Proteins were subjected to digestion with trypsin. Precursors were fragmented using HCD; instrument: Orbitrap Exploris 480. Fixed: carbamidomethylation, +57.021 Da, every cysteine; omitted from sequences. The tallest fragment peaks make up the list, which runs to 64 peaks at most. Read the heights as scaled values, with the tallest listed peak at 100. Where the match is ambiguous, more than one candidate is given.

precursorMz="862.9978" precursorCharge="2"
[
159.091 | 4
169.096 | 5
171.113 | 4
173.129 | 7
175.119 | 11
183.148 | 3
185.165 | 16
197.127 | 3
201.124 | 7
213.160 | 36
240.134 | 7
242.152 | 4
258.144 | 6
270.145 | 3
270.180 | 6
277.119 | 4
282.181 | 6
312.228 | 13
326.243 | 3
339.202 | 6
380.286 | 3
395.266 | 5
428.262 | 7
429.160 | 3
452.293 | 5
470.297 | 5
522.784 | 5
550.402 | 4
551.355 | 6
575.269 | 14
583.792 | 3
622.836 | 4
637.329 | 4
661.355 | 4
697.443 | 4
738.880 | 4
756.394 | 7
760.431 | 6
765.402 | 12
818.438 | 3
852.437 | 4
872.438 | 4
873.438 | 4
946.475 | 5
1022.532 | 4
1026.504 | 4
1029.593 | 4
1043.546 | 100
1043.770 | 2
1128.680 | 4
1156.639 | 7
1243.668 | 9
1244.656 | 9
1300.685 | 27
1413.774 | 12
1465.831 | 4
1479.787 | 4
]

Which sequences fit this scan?
VLVLGSLPGEVSLAQSR (confidence 99%)

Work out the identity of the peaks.
171.113 int LG
173.129 int SL-CO
175.119 y1
185.165 a2
201.124 int SL
213.160 b2
240.134 int LGS-H2O
258.144 int LGS
270.180 int VLG
312.228 b3
326.243 int LVL
551.355 b6-H2O
760.431 y7
1043.546 y10
1156.639 y11
1243.668 y12
1300.685 y13
1413.774 y14

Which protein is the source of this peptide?
G:T/U mismatch-specific DNA glycosylase-like protein (Rmet_2505, Q1LKE4), residues 17 to 33.

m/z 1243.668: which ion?
m/z 1243.668 corresponds to y12, i.e. the last 12 residues (SLPGEVSLAQSR), charge 1+.